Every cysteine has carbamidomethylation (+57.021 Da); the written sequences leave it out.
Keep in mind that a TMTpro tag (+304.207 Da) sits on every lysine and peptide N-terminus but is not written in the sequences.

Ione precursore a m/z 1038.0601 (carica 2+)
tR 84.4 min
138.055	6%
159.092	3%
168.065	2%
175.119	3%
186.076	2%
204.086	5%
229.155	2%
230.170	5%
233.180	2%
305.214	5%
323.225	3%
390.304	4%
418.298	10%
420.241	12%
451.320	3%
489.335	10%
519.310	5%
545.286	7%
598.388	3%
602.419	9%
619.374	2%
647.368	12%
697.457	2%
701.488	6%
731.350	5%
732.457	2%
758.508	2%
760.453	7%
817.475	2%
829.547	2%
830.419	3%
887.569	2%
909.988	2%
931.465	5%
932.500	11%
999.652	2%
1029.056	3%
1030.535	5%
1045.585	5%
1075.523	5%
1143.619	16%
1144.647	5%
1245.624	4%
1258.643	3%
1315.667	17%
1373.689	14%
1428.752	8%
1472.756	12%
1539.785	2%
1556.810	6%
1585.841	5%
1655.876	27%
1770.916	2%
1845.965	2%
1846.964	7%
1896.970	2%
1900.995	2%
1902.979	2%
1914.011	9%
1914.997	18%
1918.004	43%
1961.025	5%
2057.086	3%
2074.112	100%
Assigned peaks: 229.16 = y2, 545.29 = y4, 731.35 = y6, 830.42 = y7, 931.47 = y8, 1030.54 = y9, 1143.62 = y10, 1258.64 = y11, 1315.67 = y12, 1428.75 = y13, 1556.81 = y14, 1655.88 = y15, 420.24 = b1, 519.31 = b2, 647.37 = b3, 760.45 = b4, 817.48 = b5, 932.50 = b6, 1045.59 = b7, 1144.65 = b8, 1846.96 = b14, 1539.79 = y14-NH3, 619.37 = a3, 732.46 = a4, 1029.06 = precursor-H2O++, 305.21 = cleaved tag
Sequence: DVQIGDIVTVGECRPL (99%)
Mods: only the fixed ones
Molecular formula: C83[13C]7H152N22[15N]2O29S
Calculated monoisotopic mass: 2074.1053 Da
Precursor mass error: +0.2 ppm
Cleavages seen: 12 of 15
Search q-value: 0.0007
Precursor neutral mass: 2074.106 Da
Cleavage: one end was not made by the enzyme
Order taken from the database: G11-E12, C13-R14, P15-L16

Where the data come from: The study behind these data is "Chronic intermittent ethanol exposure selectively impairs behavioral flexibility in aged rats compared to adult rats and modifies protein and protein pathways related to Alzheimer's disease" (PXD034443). The sample comes from Rattus norvegicus. Sample conditions: material: hippocampus; time: young adult (8 weeks old at start); tmt mix: ethanol gavage and water gavage rats; fraction: 20. Proteins were digested with trypsin. Spectrometer: Q Exactive HF.